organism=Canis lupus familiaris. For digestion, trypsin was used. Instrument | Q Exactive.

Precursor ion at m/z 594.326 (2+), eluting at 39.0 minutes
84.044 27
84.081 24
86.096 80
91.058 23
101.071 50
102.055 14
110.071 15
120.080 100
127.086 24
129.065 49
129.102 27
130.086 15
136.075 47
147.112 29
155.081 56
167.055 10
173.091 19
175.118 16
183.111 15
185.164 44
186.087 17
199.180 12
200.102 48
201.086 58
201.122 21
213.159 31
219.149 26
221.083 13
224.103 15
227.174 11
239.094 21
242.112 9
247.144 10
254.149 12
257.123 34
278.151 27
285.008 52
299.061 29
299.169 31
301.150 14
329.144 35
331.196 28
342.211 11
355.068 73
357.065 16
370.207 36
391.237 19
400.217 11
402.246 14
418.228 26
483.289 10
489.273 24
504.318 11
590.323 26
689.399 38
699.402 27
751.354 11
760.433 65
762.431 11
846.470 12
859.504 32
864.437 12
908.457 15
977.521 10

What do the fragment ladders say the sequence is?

A neutral mass of 1186.637 Da follows from the precursor at m/z 594.326 with charge 2+.

y ladder (C-terminus first), start = water + proton (19.018):
y1 147.112: +128.094 = K
y2 278.151: +131.039 = M
y3 391.237: +113.086 = L/I
y4 504.318: +113.081 = L/I
y6 689.399: +185.081 = possibly A + N, or G + Q (order not shown)
y7 760.433: +71.034 = A
y8 859.504: +99.071 = V
Remaining mass between the last y ion and MH+: 328.14 = unidentified residues

From a start of one proton (1.007), the b ions read from the N-terminal end:
b ion 129.065: +128.058 = possibly Q, or A + G (order not shown)
b ion 200.102: +71.037 = A
b ion 329.144: +129.042 = E

So far the sequence reads {128.058}AEVA{185.081}LLMK, with masses in place of the unread parts. I and L are not distinguished.

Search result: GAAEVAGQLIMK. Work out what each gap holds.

The gap of 128.058 is GA, calculated 128.059.
The gap of 185.081 is GQ, calculated 185.080.
Its calculated mass is 1186.638 Da, and the precursor gives 1186.637.

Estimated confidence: high
Annotated peaks:
ion	m/z
E-H2O immonium	84.044
K-NH3 immonium	84.081
L/I immonium	86.096
a2	101.071
E immonium	102.055
b2	129.065
y1-H2O	129.102
y1-NH3	130.086
y1	147.112
b3	200.102
int(AGQ)	257.123
y2	278.151
int(GQL)	299.169
a4	301.150
b4	329.144
int(AGQL)	370.207
y3	391.237
y4	504.318
y6	689.399
y7	760.433
y8	859.504